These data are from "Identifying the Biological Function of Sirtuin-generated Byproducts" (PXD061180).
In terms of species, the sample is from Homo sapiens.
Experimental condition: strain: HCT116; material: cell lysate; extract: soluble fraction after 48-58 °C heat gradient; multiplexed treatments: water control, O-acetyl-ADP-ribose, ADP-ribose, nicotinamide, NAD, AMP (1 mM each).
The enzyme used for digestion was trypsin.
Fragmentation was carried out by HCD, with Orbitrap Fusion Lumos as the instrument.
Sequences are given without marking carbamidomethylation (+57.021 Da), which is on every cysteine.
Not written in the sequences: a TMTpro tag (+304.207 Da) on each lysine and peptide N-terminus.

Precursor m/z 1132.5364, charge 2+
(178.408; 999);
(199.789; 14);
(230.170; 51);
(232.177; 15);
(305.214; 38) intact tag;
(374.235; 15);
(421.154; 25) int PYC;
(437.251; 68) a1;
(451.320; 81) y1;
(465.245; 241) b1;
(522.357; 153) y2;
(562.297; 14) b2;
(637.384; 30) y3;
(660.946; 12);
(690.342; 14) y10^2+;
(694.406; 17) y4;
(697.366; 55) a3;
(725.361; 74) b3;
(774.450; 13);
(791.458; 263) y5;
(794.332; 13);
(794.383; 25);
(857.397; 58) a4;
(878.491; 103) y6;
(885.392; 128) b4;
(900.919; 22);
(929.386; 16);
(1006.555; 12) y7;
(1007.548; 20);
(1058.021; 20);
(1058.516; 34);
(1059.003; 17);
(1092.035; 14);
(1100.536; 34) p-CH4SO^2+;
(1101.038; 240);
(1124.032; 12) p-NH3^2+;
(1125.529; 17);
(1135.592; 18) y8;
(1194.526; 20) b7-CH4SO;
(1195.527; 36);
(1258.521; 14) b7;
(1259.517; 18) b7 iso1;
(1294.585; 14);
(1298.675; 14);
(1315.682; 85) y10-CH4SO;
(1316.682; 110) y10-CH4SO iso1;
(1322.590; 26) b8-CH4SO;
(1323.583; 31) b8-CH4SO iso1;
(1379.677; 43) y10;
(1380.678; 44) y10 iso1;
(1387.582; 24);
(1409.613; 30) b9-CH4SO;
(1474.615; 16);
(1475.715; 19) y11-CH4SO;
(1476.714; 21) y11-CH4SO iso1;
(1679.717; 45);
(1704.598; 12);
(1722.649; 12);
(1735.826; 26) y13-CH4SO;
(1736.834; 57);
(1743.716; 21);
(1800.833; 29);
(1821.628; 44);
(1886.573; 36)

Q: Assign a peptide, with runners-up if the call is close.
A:
1. CPYCPM[Oxidation]EQSPGDAK - 99%

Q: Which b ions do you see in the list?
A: b1, b2, b3, b4 and b7.